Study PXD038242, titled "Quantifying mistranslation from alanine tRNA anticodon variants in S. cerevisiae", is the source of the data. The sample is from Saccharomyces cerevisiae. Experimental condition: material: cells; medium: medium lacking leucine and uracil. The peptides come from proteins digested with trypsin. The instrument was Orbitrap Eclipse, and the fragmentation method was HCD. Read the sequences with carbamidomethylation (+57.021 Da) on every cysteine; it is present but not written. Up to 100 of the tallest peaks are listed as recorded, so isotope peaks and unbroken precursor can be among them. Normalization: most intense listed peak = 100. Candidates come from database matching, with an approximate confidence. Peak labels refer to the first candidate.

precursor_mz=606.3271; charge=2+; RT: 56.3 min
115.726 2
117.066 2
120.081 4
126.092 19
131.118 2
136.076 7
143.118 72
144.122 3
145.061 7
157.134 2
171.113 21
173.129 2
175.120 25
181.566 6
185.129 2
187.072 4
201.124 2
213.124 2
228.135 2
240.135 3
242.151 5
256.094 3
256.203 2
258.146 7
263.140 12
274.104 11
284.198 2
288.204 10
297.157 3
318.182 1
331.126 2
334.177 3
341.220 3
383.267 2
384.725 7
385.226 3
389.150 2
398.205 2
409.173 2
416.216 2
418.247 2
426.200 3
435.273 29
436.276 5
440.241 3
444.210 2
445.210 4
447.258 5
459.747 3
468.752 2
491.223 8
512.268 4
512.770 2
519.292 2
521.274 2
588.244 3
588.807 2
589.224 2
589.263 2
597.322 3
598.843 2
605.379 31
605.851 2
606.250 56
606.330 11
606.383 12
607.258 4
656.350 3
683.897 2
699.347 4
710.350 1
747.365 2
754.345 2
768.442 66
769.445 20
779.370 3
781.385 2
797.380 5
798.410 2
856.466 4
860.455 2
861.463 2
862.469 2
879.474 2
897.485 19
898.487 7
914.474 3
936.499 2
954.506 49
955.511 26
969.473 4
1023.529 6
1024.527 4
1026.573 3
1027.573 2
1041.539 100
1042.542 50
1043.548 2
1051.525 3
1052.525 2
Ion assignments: y1 (175.12), y2 (288.20), y3 (435.27), y5 (768.44), y5(2+) (384.73), y6 (897.49), y7 (954.51), y8 (1041.54), y8(2+) (521.27), b2 (171.11), b3 (258.15), b5 (444.21), y3-17 (418.25), y6-18 (879.47), y6-18(2+) (440.24), y7-18 (936.50), y7-18(2+) (468.75), y8-18 (1023.53), y8-18(2+) (512.27), b3-18 (240.14), b4-18 (297.16), b5-18 (426.20), b6-18 (589.26), a2 (143.12), a5 (416.22), parent-18(2+) (597.32), parent(2+) (606.33), int. SG-28 (117.07), int. SG (145.06), int. LS-28 (173.13), int. GE (187.07), int. LS (201.12), int. SGE-18 (256.09), int. SGE (274.10), int. K[Acetyl]F (318.18), int. YK[Acetyl] (334.18), Imm-F (120.08), Imm-K(ac)-17 (126.09), Imm-Y (136.08), a2 13C (144.12), y5(2+) 13C (385.23), y3 13C (436.28), y8-18(2+) 13C (512.77), y5 13C (769.45), y6 13C (898.49), y7 13C (955.51), y8-18 13C (1024.53), y8 13C (1042.54), y8 13C2 (1043.55)
Potential peptides:
- GLSGEYK[Acetyl]FLR (very strong, 99%)
Modifications: acetylation on K7
Elemental formula: C56H86N14O16
Calculated mass: 1210.6346 Da
Precursor error: +4.1 ppm
Share of listed intensity explained: 73%
Cleavages seen: 7 of 9
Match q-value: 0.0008
Neutral mass: 1210.640 Da
Order not fixed by the main ion series: G1-L2, Y6-K7